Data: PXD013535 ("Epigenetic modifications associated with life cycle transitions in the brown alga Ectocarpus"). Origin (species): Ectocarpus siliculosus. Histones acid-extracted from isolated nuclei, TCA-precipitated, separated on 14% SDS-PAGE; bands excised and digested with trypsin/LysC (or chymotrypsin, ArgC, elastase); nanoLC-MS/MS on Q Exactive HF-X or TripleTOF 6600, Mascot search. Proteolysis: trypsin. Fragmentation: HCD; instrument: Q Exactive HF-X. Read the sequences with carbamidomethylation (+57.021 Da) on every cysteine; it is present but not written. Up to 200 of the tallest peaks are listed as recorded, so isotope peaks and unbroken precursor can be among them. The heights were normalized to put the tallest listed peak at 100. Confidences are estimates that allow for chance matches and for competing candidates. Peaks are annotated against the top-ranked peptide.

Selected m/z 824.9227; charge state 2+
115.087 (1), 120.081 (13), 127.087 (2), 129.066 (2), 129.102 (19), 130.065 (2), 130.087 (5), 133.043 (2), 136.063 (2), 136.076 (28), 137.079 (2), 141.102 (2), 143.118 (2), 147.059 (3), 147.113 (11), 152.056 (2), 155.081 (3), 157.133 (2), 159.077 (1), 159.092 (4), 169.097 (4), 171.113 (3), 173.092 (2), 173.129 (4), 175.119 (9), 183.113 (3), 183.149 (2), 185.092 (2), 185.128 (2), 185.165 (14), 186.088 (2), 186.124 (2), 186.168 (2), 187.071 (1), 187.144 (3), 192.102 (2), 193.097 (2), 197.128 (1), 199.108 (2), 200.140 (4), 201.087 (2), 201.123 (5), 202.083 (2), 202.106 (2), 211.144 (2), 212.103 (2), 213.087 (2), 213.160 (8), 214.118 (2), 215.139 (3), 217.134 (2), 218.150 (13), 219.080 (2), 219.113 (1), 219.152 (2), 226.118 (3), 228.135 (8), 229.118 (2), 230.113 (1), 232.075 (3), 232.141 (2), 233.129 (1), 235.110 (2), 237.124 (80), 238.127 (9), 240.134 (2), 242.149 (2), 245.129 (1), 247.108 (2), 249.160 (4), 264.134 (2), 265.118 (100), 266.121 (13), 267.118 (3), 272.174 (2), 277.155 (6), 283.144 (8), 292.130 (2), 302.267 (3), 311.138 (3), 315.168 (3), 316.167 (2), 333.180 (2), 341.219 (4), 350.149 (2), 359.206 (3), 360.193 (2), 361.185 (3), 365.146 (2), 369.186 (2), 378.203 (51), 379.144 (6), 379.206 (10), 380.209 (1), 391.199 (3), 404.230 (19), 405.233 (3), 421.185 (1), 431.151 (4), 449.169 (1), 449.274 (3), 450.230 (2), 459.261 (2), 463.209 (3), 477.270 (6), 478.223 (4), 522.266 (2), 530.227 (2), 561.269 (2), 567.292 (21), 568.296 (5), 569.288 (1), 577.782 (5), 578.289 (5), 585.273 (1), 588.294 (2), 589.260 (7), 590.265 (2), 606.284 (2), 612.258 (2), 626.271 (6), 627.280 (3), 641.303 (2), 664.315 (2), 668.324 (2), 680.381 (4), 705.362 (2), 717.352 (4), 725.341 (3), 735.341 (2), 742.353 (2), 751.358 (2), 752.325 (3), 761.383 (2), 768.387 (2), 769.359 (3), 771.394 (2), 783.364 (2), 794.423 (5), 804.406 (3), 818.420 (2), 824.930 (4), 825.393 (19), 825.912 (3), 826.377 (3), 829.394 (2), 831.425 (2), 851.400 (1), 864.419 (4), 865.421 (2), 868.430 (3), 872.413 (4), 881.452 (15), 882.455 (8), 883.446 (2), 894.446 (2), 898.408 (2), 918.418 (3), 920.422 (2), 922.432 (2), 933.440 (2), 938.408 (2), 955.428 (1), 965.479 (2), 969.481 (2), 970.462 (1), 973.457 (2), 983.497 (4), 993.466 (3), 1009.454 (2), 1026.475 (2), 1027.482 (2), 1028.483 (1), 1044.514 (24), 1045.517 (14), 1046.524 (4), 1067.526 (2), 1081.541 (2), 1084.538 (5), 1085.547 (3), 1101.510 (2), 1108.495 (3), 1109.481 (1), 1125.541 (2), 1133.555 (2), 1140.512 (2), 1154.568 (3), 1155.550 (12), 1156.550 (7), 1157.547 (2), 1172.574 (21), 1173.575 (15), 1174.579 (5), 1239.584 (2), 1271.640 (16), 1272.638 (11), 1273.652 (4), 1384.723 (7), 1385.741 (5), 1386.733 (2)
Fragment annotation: 265.118 (b2), 237.124 (a2), 378.203 (b3), 136.076 (immonium Y), 1044.514 (y8), 1172.574 (y9), 567.292 (y4), 404.230 (y3), 129.102 (y1-H2O), 1271.640 (y10), 1173.575 (y9 13C), 881.452 (y7), 1045.517 (y8 13C), 185.165 (internal-LV-CO), 266.121 (b2 13C), 218.150 (y2), 1155.550 (y9-NH3), 1272.638 (y10 13C), 147.113 (y1), 379.206 (b3 13C), 238.127 (a2 13C), 882.455 (y7 13C), 213.160 (internal-LV), 228.135 (internal-VQ), 1384.723 (y11), 1156.550 (y9-NH3 13C), 277.155 (internal-YL), 477.270 (b4), 568.296 (y4 13C), 130.087 (y1-NH3), 578.289 (y9-H2O 2+ 13C), 794.423 (y6), 201.123 (y2-NH3), 577.782 (y9-H2O 2+), 1174.579 (y9 13C2), 864.419 (y7-NH3), 341.219 (internal-LVQ), 159.092 (immonium W), 1273.652 (y10 13C2), 200.140 (y2-H2O), 1046.524 (y8 13C2), 680.381 (y5), 249.160 (internal-YL-CO), 391.199 (internal-VQY), 315.168 (internal-SNI), 449.274 (a4), 1154.568 (y9-H2O), 405.233 (y3 13C), 768.387 (b6), 1157.547 (y9-NH3 13C2), 247.108 (b2-H2O), 202.083 (internal-SN), 365.146 (internal-YSN), 292.130 (internal-QY), 360.193 (b3-H2O), 865.421 (y7-NH3 13C), 186.168 (internal-LV-CO 13C), 350.149 (internal-YW), 137.079 (immonium Y 13C), 219.152 (y2 13C), 264.134 (internal-QY-CO), 459.261 (b4-H2O), 421.185 (internal-YWA), 380.209 (b3 13C2)
Possible sequences: {"TYLVQYSNIYWAK": "99%"}
Modified residues: none | Monoisotopic mass: 1647.8297 Da | Intensity explained: 66% | Cleavages seen: 11 of 12 | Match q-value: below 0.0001 | Source protein: Immunophilin (Esi_0355_0021, D7FZ58) | Order not fixed by the main ion series: T1-Y2